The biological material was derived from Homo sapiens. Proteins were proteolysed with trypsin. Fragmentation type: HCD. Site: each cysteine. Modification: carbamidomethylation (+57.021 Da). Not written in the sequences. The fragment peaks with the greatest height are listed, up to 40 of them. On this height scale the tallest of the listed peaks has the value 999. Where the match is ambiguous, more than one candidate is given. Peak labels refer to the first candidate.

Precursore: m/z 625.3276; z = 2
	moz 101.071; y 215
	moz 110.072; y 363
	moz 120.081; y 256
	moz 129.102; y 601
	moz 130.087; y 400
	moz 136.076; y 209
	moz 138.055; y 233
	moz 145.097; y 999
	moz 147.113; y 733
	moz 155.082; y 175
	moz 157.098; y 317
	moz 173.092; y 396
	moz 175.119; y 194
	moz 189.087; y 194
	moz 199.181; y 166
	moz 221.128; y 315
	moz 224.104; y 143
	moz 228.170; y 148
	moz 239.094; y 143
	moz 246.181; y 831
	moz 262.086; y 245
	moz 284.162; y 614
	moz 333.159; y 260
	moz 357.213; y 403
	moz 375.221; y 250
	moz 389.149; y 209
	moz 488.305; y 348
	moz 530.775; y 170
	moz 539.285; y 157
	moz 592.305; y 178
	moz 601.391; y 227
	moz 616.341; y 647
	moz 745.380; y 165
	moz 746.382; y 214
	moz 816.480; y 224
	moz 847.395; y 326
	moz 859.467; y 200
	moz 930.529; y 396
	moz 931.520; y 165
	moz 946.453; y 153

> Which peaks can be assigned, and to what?
101.071 [imm(Q)] | 129.102 [y1-H2O] | 130.087 [y1-NH3] | 145.097 [a2] | 147.113 [y1] | 155.082 [b2-H2O] | 173.092 [b2] | 228.170 [y2-H2O] | 246.181 [y2] | 262.086 [int M[+15.9949]N] | 357.213 [y3-H2O] | 375.221 [y3] | 488.305 [y4] | 530.775 [y9-NH3(2+)] | 539.285 [y9(2+)] | 601.391 [y5] | 816.480 [y7] | 930.529 [y8]

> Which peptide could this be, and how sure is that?
TAM[+15.9949]NSQILEVK [0.99]

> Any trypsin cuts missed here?
None present.

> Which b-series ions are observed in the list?
b2.

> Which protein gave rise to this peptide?
Zinc finger protein 292 (ZNF292, O60281), residues 1764 to 1774.